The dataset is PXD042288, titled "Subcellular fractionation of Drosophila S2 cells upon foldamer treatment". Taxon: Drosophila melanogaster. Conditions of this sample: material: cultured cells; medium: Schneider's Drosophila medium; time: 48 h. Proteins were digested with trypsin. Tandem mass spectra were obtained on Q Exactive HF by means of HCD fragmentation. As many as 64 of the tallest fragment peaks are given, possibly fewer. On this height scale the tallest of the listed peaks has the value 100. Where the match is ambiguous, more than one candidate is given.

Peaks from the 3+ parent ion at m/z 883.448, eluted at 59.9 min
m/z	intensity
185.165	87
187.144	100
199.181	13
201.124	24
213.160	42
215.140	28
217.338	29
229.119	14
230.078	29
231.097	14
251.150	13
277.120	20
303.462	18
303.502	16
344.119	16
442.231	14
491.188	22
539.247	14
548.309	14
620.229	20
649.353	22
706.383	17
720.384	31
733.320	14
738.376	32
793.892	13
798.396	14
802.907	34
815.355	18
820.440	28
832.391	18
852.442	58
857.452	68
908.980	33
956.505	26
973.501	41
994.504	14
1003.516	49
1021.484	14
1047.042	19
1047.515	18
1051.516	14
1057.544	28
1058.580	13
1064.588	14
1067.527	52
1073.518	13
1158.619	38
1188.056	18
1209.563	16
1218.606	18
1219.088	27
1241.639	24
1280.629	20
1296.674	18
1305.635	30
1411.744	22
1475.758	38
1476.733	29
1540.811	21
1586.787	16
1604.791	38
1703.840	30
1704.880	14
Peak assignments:
mz,ion
548.31,y5
649.35,y6
720.38,y7
857.45,y8
956.51,y9
1057.54,y10
1158.62,y11
1305.64,y12
1475.76,y14
738.38,y14 2+
1604.79,y15
802.91,y15 2+
1703.84,y16
852.44,y16 2+
908.98,y17 2+
973.50,y18 2+
1047.04,y19 2+
1218.61,y22 2+
213.16,b2
442.23,b4
832.39,b7
706.38,y14-CH4SO 2+
1540.81,y15-CH4SO
1586.79,y15-H2O
793.89,y15-H2O 2+
820.44,y16-CH4SO 2+
1209.56,y22-H2O 2+
539.25,b5-NH3
815.36,b7-NH3
185.17,a2
201.12,TV internal
229.12,VE internal
230.08,ND internal
277.12,FE internal
344.12,NDN internal
491.19,NDNF internal
Match: VINDNFEIVEGLM(ox)TTVHATTATQK, confident
Modified residues: oxidation on M13
Observed mass: 2647.322 Da
Order not shown by the fragments: V1-I2, N3-D4, G11-L12, T20-K24